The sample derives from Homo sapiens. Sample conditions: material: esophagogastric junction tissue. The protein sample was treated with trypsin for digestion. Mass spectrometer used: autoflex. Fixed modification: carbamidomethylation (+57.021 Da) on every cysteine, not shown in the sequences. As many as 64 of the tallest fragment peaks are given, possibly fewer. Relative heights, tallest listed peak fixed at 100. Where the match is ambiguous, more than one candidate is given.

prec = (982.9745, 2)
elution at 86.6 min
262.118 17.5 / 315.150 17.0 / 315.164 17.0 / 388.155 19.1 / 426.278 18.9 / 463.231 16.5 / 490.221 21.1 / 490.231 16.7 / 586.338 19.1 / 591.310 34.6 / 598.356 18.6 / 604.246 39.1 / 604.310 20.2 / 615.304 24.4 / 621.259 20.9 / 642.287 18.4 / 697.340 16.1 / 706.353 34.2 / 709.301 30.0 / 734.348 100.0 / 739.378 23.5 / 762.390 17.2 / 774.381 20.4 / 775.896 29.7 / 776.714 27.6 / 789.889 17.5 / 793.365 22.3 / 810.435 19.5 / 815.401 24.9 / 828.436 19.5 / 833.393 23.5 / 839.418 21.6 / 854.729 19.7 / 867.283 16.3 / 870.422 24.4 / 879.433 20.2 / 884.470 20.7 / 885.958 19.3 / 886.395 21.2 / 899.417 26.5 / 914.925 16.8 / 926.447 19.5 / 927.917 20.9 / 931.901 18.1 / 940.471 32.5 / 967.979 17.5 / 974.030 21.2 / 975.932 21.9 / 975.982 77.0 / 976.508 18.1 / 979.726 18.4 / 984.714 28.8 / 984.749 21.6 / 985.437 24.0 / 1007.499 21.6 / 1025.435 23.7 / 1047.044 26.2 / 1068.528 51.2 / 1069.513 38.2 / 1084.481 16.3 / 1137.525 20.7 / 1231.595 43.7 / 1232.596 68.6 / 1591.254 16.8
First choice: NFVEMLYQTTFELSSR (99%)
Molecular formula: C88H133N21O28S; Calculated monoisotopic mass: 1963.9350 Da; Protein: Protein furry homolog-like (FRYL, O94915); Position in protein: 291-306
Fragment ions: 262.12: b2; 490.23: b4; 591.31: y5; 604.25: b5-NH3; 621.26: b5; 706.35: a6; 734.35: b6; 839.42: y7; 940.47: y8; 1068.53: y9; 1231.60: y10